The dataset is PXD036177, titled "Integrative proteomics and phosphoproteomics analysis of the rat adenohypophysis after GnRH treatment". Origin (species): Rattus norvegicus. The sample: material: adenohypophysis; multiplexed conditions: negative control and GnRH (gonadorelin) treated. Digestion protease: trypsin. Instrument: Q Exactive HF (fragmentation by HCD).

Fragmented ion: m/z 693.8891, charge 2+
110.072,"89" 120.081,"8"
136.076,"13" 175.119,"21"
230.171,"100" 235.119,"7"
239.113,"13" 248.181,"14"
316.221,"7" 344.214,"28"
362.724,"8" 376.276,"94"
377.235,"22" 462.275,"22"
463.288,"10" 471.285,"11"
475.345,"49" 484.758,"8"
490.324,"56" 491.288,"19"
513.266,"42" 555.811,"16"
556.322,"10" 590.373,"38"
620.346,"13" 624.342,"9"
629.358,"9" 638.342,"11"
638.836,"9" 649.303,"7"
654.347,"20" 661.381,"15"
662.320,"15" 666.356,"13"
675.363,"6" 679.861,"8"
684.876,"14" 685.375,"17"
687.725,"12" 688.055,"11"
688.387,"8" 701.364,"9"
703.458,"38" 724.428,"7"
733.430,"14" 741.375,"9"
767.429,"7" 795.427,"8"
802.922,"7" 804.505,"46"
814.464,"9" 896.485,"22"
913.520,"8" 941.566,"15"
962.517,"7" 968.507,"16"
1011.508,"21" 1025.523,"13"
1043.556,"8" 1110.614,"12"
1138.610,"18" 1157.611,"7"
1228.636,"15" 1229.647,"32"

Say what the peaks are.
376.28: y1, 620.35: y3, 733.43: y4, 1043.56: y6, 344.21: b1, 491.29: b2, 654.35: b3, 767.43: b4, 1011.51: b6, 316.22: a1, 463.29: a2, 684.88: parent-H2O²⁺, 685.38: parent-NH3²⁺, 120.08: immonium F, 136.08: immonium Y, 230.17: intact tag

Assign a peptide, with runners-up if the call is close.
1. (tmt)-NFYLEDK(tmt), near certain, 99%

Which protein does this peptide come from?
Deoxynucleotidyltransferase, terminal, interacting protein 2 (Dnttip2, D3ZHM7), residues 505 to 511 (shared; other genes: 1).